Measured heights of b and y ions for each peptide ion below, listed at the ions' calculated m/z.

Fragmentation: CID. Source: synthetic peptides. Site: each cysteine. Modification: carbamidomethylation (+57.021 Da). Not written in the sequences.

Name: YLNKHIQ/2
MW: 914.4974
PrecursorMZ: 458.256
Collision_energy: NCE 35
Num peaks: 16
147.076 19 y1+
260.160 22 y2+
263.161 22 y4++
277.155 62 b2+
320.182 100 y5++
328.679 3 b5++
376.724 66 y6++
385.221 28 b6++
391.198 12 b3+
397.219 16 y3+
519.293 3 b4+
525.314 100 y4+
639.357 88 y5+
656.352 9 b5+
752.441 9 y6+
769.436 56 b6+

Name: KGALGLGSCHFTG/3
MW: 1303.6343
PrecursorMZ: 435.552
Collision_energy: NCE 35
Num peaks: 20
177.087 8 y2+
257.161 8 b3+
270.679 9 b6++
299.190 17 b7++
342.706 15 b8++
354.642 17 y6++
370.245 2 b4+
383.153 42 y7++
422.721 4 b9++
427.266 38 b5+
461.214 2 y4+
491.250 6 b10++
540.350 43 b6+
564.785 45 b11++
588.777 4 y12++
597.372 15 b7+
615.308 100 b12++
621.245 15 y5+
708.277 9 y6+
765.298 15 y7+

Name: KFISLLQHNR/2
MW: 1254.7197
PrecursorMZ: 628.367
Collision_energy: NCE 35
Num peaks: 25
276.171 9 b2+
289.162 12 y2+
334.185 1 y5++
351.731 2 b6++
389.255 13 b3+
390.727 5 y6++
415.760 3 b7++
426.221 27 y3+
434.243 10 y7++
476.287 9 b4+
484.290 4 b8++
490.785 23 y8++
541.311 7 b9++
554.279 57 y4+
564.320 100 y9++
589.371 24 b5+
667.363 59 y5+
702.455 22 b6+
780.448 28 y6+
830.513 13 b7+
867.480 86 y7+
967.572 15 b8+
980.564 55 y8+
1081.615 46 b9+
1127.632 50 y9+

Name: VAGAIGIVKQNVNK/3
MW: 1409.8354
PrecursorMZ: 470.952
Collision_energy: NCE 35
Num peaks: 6
171.113 5 b2+
500.301 4 y9++
556.843 4 y10++
592.362 1 y11++
620.872 100 y12++
656.391 30 y13++

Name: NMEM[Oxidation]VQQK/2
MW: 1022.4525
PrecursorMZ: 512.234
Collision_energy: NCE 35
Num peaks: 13
246.091 24 b2+
275.171 9 y2+
375.133 9 b3+
389.692 9 y6++
403.230 22 y3+
455.212 31 y7++
502.298 89 y4+
522.169 4 b4+
621.237 24 b5+
649.334 24 y5+
749.296 11 b6+
778.376 100 y6+
877.354 13 b7+

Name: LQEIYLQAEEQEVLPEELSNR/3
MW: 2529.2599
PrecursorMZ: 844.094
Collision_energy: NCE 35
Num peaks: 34
289.162 2 y2+
371.193 4 b3+
376.194 6 y3+
422.712 17 y7++
479.254 4 y8++
484.277 6 b4+
489.278 57 y4+
528.788 2 y9++
593.309 2 y10++
618.321 100 y5+
647.340 8 b5+
657.338 4 y11++
721.860 8 y12++
747.363 9 y6+
760.424 15 b6+
786.381 6 y13++
821.900 15 y14++
885.929 6 y15++
888.483 16 b7+
942.471 6 y16++
957.500 24 y8+
959.520 8 b8+
1024.003 5 y17++
1056.568 8 y9+
1080.545 3 y18++
1088.562 8 b9+
1145.066 6 y19++
1185.611 4 y10+
1217.605 5 b10+
1313.670 2 y11+
1345.663 2 b11+
1474.706 5 b12+
1573.774 3 b13+
1686.859 5 b14+